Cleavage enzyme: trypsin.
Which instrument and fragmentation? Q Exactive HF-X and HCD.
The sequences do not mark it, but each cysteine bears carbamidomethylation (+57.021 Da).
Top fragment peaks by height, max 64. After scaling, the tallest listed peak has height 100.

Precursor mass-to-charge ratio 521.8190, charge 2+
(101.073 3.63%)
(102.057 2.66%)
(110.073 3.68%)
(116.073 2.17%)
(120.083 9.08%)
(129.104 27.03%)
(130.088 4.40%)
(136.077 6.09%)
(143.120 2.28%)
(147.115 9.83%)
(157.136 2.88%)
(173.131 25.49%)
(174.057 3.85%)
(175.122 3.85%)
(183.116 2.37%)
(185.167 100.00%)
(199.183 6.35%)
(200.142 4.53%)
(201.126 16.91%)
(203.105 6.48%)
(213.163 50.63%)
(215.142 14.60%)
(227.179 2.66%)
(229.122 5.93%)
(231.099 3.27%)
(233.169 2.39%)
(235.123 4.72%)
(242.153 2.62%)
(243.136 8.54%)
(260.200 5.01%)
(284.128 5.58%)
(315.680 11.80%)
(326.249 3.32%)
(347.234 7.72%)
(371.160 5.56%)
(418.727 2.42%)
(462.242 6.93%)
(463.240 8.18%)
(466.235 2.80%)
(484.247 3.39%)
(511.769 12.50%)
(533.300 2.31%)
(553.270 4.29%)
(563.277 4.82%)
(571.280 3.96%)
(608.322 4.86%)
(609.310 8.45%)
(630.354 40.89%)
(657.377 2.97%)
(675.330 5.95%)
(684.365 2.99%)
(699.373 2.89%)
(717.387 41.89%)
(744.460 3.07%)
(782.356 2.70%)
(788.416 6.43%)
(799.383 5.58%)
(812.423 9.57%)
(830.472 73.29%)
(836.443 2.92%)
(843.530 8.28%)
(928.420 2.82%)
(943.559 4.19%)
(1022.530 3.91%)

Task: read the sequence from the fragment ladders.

The 2+ precursor ion, m/z 521.8190, has neutral mass 1041.623 Da.

y series from the C-terminal end, starting value H2O + H+ (19.018):
y1 147.115: +128.097 = K
y2 260.200: +113.085 = L/I
y3 347.234: +87.034 = S
y ion 533.300: +186.066 = tentatively W, or A + D, or E + G, order unknown
y ion 630.354: +97.054 = P
y ion 717.387: +87.033 = S
y ion 830.472: +113.085 = L/I
y ion 943.559: +113.087 = L/I
Last y ion to whole peptide (MH+): 99.07 = V

b series, reading in from the N-terminus, initial value a proton (1.007):
b2 213.163: +212.156 = tentatively L/I + V, order unknown
b3 326.249: +113.086 = L/I

What the steps support is VLLSP[gap 186.066]SLK; they leave the rest open. Leu and Ile weigh the same, so both are written L.

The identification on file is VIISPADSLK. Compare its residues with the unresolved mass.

AD accounts for the 186.066 gap (calc. 186.064).
Calculated mass 1041.607 Da; observed 1041.623 Da.

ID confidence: very strong
Fragment matches: y1-18 129.104, y1-17 130.088, y1 147.115, int IS-28 173.131, int IS-18 183.116, a2 185.167, int II-28 199.183, int IS 201.126, b2 213.163, int II 227.179, y2 260.200, int PAD 284.128, y6(2+) 315.680, b3 326.249, y3 347.234, int SPAD 371.160, int PADSL 484.247, y5 533.300, y6 630.354, y7-18 699.373, y7 717.387, y8 830.472, y9 943.559